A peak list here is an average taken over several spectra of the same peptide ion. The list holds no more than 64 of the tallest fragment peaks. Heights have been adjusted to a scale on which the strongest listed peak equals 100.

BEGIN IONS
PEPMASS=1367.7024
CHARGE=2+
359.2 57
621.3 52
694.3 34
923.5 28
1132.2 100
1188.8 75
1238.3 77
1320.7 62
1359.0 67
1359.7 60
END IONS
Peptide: KPAHLFLDELGVAYDEAEDYVVIK
ID confidence: tentative, 60%
Next best: none
Assigned peaks: 359.2: y3 +VIK | 621.3: y5 +YV | 694.3: b6 | 1320.7: b12 | 1188.8: b21 2+ | 1238.3: b22 2+ +V | 1359.0: prec-H2O 2+

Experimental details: The biological material was derived from Zea mays. Fragmentation used: HCD. Fragment m/z values are accurate only to about 0.5.